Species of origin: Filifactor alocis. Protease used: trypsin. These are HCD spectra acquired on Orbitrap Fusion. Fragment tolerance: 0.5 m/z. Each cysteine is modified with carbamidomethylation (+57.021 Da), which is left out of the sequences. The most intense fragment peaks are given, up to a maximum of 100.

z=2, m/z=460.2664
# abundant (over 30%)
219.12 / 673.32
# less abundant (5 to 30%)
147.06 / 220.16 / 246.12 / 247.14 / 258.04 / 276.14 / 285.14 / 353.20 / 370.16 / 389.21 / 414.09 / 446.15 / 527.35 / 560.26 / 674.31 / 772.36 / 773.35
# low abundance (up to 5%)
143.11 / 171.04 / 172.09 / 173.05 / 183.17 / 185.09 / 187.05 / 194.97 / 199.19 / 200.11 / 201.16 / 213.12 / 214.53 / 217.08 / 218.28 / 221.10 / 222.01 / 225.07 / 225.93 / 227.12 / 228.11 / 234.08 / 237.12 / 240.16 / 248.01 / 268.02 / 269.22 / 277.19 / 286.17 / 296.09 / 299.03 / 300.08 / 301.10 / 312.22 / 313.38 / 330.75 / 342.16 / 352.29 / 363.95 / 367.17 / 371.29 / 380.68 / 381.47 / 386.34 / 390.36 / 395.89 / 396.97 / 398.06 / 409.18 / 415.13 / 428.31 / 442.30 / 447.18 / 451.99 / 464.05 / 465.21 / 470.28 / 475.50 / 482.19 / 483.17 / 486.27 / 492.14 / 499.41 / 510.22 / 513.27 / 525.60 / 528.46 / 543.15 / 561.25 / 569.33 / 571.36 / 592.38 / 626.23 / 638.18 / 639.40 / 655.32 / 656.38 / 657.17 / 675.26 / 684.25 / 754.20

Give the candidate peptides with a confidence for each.
#1 FVLNGLEK	99%

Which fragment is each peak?
147.06 (y1), 219.12 (a2), 247.14 (b2), 258.04 (y2-H2O), 276.14 (y2), 389.21 (y3), 390.36 (y3 isotope), 446.15 (y4), 447.18 (y4 isotope), 513.27 (b5-H2O), 560.26 (y5), 561.25 (y5 isotope), 655.32 (y6-H2O), 656.38 (y6-NH3), 673.32 (y6), 674.31 (y6 isotope), 772.36 (y7)

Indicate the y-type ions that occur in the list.
y1, y2, y3, y4, y5, y6 and y7.

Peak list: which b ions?
b2.